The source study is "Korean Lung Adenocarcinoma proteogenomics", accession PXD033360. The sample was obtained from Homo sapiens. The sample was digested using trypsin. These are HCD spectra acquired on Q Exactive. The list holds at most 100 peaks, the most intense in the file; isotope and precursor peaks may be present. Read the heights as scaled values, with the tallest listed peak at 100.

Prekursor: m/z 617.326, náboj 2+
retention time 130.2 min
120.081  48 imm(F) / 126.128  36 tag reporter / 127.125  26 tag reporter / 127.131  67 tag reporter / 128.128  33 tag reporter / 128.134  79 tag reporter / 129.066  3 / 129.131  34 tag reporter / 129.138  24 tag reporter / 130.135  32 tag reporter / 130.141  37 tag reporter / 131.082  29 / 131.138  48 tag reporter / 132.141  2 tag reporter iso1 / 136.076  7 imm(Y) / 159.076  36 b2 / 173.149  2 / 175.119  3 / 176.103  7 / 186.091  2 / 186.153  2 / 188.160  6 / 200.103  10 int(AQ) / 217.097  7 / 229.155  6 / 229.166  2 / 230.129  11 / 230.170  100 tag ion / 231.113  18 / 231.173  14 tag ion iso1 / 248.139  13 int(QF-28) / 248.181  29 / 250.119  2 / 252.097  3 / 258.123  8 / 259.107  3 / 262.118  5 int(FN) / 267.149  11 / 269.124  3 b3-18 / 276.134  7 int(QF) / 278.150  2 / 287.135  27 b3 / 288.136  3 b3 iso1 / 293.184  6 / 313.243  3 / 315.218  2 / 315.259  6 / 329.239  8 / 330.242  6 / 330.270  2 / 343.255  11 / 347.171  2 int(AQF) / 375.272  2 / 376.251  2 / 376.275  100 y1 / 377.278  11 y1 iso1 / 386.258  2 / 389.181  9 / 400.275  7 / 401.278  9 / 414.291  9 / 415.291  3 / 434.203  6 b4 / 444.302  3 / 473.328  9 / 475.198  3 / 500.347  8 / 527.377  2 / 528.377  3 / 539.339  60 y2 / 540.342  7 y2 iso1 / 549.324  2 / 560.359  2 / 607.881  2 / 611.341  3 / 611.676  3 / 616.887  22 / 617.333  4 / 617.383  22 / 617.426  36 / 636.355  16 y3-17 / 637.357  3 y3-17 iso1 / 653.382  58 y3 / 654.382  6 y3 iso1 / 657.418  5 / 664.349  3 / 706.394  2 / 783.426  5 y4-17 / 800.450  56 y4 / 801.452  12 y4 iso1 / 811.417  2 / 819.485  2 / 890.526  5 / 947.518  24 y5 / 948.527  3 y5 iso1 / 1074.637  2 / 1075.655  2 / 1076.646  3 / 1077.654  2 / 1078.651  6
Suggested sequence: SAQFFNYK[TMT6plex]
Confidence: very high
Source protein: Procollagen-lysine,2-oxoglutarate 5-dioxygenase 1 (PLOD1, Q02809)
Protein positions: 47-54
Species: Homo sapiens
Residues the ladder does not order: S1-A2